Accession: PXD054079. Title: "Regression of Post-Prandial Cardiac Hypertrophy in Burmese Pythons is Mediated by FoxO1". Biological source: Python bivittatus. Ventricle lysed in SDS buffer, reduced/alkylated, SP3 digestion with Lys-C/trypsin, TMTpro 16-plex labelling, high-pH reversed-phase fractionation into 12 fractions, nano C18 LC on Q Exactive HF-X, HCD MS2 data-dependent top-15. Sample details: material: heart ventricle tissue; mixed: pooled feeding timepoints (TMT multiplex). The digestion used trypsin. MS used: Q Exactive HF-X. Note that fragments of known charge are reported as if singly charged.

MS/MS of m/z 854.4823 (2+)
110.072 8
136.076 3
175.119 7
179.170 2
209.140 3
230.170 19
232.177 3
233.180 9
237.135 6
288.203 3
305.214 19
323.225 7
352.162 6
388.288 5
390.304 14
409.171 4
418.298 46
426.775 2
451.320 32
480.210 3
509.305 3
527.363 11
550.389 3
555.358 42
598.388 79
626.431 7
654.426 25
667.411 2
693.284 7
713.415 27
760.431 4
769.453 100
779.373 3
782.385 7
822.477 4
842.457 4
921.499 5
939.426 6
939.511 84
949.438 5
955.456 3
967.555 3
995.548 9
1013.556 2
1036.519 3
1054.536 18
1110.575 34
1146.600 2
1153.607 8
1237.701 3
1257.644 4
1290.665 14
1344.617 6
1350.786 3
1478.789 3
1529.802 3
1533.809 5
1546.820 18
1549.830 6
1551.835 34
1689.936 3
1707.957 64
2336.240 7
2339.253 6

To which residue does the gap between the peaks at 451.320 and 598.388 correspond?
Subtraction gives 147.068, which matches the residue mass of phenylalanine (F) (147.068).

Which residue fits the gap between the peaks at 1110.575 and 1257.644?
The spacing comes out at 147.069. That corresponds to phenylalanine (F), residue mass 147.068.

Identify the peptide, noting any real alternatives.
(tmtpro)-LHVDPEN(deam)FK(tmtpro)
Conf.: 99%
Lower-ranked matches: none close

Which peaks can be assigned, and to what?
imm(H)	110.072
internal HV-CO	209.140
internal HV	237.135
whole tag	305.214
internal HVD	352.162
a1	390.304
b1	418.298
y1	451.320
a2	527.363
b2	555.358
y2	598.388
a3	626.431
b3	654.426
y3	713.415
b4	769.453
y4	842.457
y5-H2O	921.499
y5	939.511
a6	967.555
b6	995.548
y6-H2O	1036.519
y6	1054.536
b7	1110.575
y7	1153.607
b8	1257.644
y8	1290.665
parent	1707.957